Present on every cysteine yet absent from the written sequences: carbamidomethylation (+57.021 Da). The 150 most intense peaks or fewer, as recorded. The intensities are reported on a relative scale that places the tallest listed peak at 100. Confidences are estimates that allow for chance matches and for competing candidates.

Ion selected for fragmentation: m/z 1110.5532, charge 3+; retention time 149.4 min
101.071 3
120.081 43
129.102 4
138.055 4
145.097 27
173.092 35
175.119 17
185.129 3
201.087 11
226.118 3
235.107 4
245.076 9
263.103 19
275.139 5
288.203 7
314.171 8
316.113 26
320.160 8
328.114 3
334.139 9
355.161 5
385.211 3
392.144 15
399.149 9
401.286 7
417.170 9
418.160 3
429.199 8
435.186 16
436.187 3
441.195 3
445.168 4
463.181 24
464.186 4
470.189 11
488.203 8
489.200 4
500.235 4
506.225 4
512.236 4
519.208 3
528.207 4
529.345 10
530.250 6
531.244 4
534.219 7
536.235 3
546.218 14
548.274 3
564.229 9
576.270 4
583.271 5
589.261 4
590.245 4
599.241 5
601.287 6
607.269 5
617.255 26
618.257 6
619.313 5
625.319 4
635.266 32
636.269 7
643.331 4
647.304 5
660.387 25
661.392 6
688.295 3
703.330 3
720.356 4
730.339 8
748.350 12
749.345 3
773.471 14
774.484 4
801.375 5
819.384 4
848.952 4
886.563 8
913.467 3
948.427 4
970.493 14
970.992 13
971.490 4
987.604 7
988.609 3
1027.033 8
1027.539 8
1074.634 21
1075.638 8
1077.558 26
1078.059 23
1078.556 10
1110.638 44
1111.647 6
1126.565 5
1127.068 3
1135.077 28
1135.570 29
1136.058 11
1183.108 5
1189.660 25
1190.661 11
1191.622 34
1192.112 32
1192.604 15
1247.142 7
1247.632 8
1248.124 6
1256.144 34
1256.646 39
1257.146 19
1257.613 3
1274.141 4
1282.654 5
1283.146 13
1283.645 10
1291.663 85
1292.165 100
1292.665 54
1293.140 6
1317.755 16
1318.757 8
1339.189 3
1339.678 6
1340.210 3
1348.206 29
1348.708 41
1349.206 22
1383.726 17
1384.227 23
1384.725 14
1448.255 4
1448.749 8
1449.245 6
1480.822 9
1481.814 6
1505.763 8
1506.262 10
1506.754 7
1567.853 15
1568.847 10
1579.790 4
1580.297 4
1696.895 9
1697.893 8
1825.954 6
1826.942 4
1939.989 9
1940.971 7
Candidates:
1. TAFDEAIAELDTLNEESYKDSTLIMQLLR [firm]
Molecular formula: C145H233N35O52S
Error: -0.2 ppm
Explained intensity: 82%
Protein match: 14-3-3 protein beta/alpha (Ywhab, Q9CQV8)
Position in protein: 196-224
Species: Mus musculus
Order not fixed by the main ion series: T1-A2
Fragment assignments:
175.12: y1
288.20: y2
401.29: y3
529.35: y4
660.39: y5
773.47: y6
886.56: y7
987.60: y8
1074.63: y9
1189.66: y10
1317.76: y11
1480.82: y12
1567.85: y13
1696.90: y14
848.95: y14^2
1825.95: y15
913.47: y15^2
1939.99: y16
970.49: y16^2
1027.03: y17^2
1077.56: y18^2
1135.08: y19^2
1191.62: y20^2
1256.14: y21^2
1291.66: y22^2
1348.21: y23^2
1383.73: y24^2
1448.26: y25^2
1505.76: y26^2
173.09: b2
320.16: b3
435.19: b4
564.23: b5
635.27: b6
748.35: b7
819.38: b8
948.43: b9
1126.57: y19-NH3^2
1183.11: y20-NH3^2
1247.14: y21-H2O^2
1282.65: y22-H2O^2
1283.15: y22-NH3^2
1339.19: y23-H2O^2
417.17: b4-H2O
546.22: b5-H2O
617.26: b6-H2O
730.34: b7-H2O
801.38: b8-H2O
145.10: a2
536.24: a5
607.27: a6
720.36: a7
185.13: int. AI
201.09: int. EA
235.11: int. FD-CO
245.08: int. DE
263.10: int. FD
314.17: int. EAI
316.11: int. DEA
334.14: int. AFD
385.21: int. EAIA
392.14: int. FDE
429.20: int. DEAI
463.18: int. AFDE
101.07: immonium Q
120.08: immonium F
436.19: b4 13C
464.19: int. AFDE 13C
618.26: b6-H2O 13C
636.27: b6 13C
661.39: y5 13C
970.99: y16^2 13C
971.49: y16^2 13C2
988.61: y8 13C
1027.54: y17^2 13C
1075.64: y9 13C
1078.06: y18^2 13C
1078.56: y18^2 13C2
1127.07: y19-NH3^2 13C
1135.57: y19^2 13C
1190.66: y10 13C
1256.65: y21^2 13C
1257.15: y21^2 13C2
1283.65: y22-NH3^2 13C
1292.17: y22^2 13C
1292.67: y22^2 13C2
1318.76: y11 13C
1348.71: y23^2 13C
1349.21: y23^2 13C2
1384.23: y24^2 13C
1384.73: y24^2 13C2
1448.75: y25^2 13C
1449.25: y25^2 13C2
1481.81: y12 13C
1506.26: y26^2 13C
1506.75: y26^2 13C2
1568.85: y13 13C
1697.89: y14 13C

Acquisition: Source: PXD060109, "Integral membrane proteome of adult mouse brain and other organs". Organism(s): Mus musculus. Recorded for this sample: genotype: wild type; material: lung; extract: integral membrane fraction (carbonate-extracted); time: adult. The digestion used trypsin.